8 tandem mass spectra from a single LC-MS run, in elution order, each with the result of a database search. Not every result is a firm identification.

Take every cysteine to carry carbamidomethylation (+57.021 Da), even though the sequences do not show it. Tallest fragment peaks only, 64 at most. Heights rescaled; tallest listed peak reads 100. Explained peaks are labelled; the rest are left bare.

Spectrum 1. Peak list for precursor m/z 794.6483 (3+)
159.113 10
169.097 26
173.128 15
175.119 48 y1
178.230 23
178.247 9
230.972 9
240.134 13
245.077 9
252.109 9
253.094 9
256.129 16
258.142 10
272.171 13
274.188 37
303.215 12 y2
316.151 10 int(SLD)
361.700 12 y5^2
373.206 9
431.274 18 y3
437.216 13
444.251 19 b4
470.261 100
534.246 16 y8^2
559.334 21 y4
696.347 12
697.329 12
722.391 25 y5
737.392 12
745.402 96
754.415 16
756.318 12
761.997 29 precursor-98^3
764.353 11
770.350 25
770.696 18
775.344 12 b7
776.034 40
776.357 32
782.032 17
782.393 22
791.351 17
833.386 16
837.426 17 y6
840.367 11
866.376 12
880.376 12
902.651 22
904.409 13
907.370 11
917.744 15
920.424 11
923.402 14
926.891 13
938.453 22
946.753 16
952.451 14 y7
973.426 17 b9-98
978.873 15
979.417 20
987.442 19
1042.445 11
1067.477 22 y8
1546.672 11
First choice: KSLDSDES(ph)EDEDDDYQQKR
Probability: 80%
Competing matches: KSLDS(ph)DESEDEDDDYQQKR (15%)
The site of the modification is ambiguous.
Observed mass: 2380.923 Da

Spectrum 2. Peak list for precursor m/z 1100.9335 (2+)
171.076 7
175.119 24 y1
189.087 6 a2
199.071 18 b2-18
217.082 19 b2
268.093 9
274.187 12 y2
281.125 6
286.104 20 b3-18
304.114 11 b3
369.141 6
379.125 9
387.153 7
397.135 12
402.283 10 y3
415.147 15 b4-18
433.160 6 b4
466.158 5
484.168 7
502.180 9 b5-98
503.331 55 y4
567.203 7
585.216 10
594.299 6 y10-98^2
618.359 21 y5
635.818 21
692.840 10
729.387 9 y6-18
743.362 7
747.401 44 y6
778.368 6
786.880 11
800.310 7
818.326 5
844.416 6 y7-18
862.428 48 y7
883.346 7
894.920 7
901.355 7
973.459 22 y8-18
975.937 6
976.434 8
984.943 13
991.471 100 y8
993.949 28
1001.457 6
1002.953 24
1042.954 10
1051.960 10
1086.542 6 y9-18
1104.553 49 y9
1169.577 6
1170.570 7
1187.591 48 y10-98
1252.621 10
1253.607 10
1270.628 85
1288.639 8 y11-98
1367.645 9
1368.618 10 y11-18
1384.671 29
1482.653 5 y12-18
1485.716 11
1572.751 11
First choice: ESSES(ph)TNTT(ph)IEDEDTKVR
Probability: 45%
Competing matches: ESSEST(ph)NTT(ph)IEDEDTKVR (30%); ESSESTNT(ph)T(ph)IEDEDTKVR (25%)
The site of the modification is ambiguous.
Observed mass: 2199.852 Da

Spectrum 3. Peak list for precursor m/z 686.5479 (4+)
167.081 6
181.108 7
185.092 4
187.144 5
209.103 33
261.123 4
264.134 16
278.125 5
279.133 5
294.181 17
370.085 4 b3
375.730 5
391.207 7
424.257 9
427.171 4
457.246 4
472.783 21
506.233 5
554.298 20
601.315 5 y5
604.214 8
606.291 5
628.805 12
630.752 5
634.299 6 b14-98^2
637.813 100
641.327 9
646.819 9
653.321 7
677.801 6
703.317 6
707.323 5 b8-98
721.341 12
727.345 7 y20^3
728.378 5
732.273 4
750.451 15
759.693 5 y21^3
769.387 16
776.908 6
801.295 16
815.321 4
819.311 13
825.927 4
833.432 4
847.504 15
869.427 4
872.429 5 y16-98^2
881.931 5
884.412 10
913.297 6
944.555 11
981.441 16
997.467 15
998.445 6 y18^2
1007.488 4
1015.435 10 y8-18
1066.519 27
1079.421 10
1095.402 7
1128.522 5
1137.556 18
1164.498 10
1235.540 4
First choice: MAS(ph)PPPSGPPSAAHTPFHQS(ph)PVEEK
Probability: 70%
Competing matches: MAS(ph)PPPSGPPSAAHT(ph)PFHQSPVEEK (15%); something else (15%)
The site of the modification is ambiguous.
Observed mass: 2742.162 Da

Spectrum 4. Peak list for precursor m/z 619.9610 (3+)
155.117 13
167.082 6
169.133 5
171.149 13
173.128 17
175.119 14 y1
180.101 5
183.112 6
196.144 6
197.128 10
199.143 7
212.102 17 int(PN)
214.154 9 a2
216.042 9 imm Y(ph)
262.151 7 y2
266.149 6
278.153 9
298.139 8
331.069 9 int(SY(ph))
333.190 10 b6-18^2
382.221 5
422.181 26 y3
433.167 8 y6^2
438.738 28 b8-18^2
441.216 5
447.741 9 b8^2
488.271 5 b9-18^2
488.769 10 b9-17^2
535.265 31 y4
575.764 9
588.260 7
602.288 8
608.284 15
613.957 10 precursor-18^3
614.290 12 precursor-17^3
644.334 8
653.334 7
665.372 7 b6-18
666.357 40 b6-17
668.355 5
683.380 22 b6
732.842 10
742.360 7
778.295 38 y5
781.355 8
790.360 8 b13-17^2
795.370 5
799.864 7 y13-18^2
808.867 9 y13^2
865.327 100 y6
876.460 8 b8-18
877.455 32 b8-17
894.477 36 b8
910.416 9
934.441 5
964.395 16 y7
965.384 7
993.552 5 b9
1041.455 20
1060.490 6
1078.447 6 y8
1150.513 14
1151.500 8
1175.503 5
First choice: QLVRGEPNVSY(ph)ICSR
Probability: 99%
Competing matches: none close
Mass error: +0.4 ppm; Observed mass: 1856.861 Da

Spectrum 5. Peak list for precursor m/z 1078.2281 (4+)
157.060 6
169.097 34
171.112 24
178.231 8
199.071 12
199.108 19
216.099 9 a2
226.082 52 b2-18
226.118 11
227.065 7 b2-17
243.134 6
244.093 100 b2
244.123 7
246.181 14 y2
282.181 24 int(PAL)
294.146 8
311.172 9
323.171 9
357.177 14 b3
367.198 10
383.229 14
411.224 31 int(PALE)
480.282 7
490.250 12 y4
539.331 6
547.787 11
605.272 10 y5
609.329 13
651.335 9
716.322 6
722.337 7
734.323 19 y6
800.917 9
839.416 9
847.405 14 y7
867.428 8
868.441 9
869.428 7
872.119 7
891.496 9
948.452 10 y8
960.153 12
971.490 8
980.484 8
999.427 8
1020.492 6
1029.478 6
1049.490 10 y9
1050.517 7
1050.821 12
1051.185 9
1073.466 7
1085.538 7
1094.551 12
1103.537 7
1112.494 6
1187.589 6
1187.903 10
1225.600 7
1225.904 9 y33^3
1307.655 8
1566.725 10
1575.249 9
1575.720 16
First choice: ENIPT(ph)PALEPQTTVIHNPDGNKESTES(ph)SNTTIEDEDVK
Probability: 15%
Competing matches: ENIPT(ph)PALEPQTTVIHNPDGNKESTESS(ph)NTTIEDEDVK (10%); ENIPT(ph)PALEPQTTVIHNPDGNKES(ph)TESSNTTIEDEDVK (10%); ENIPT(ph)PALEPQTTVIHNPDGNKEST(ph)ESSNTTIEDEDVK (5%); something else (60%)
The site of the modification is ambiguous.
Observed mass: 4308.883 Da

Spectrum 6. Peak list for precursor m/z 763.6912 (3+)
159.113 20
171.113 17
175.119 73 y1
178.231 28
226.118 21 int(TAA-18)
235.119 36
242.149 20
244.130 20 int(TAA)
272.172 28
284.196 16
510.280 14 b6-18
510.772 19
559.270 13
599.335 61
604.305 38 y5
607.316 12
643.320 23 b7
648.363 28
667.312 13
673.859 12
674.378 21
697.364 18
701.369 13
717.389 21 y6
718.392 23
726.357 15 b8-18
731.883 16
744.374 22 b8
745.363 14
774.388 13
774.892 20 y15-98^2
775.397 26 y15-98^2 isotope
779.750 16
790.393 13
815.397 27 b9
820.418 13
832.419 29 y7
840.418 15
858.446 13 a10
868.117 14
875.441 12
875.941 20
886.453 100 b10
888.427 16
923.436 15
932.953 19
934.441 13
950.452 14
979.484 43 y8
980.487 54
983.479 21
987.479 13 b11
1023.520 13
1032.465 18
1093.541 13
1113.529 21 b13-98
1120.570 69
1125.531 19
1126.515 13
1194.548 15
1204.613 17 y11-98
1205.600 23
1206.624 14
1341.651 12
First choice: RGTGGVDTAATGS(ph)VFDISNLDR
Probability: 95%
Competing matches: none close
Mass error: +3.6 ppm; Observed mass: 2288.052 Da

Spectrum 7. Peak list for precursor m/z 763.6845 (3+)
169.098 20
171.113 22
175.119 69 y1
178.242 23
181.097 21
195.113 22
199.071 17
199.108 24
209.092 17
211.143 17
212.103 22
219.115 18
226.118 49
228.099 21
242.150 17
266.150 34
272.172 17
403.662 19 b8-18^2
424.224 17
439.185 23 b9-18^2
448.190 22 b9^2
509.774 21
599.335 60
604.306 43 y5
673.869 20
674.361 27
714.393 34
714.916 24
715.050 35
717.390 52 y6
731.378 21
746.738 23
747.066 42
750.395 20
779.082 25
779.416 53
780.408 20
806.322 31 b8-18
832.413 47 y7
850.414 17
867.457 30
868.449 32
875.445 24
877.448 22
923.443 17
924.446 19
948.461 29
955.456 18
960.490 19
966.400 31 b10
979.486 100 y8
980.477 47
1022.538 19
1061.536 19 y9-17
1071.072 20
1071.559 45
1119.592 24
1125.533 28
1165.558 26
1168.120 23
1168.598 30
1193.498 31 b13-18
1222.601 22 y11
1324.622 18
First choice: RGT(ph)GGVDTAATGSVFDISNLDR
Probability: 65%
Competing matches: RGTGGVDT(ph)AATGSVFDISNLDR (25%)
The site of the modification is ambiguous.
Observed mass: 2288.032 Da

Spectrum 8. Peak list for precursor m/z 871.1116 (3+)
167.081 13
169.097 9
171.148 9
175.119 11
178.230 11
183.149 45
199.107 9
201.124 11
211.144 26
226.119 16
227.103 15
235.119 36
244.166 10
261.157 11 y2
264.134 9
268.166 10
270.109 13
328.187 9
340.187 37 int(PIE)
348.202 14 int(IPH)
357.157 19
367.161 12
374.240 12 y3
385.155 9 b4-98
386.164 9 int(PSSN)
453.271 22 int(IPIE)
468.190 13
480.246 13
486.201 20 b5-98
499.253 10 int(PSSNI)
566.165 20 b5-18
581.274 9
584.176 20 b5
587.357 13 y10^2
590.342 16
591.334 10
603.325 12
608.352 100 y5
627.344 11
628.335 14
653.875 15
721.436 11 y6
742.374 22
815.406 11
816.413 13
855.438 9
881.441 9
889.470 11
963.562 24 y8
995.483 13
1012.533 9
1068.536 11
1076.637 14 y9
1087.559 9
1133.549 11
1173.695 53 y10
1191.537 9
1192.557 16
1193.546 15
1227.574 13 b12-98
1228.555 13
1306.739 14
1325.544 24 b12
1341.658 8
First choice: (pyro)-QGS(ph)FTIDKPSSNIPIELIPHINK
Probability: 70%
Competing matches: (pyro)-QGSFT(ph)IDKPSSNIPIELIPHINK (20%); something else (10%)
The site of the modification is ambiguous.
Observed mass: 2610.313 Da

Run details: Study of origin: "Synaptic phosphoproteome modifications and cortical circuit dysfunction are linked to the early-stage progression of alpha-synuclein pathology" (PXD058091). The sample was prepared from Mus musculus. Experimental condition: strain: C57; material: sensorimotor cortex homogenate; treatment: alpha-synuclein preformed fibrils; time: 3 months post-injection; extract: phosphopeptide enrichment (PolyMAC). Proteins were digested with trypsin. Spectra from Orbitrap Fusion Lumos, fragmentation method HCD.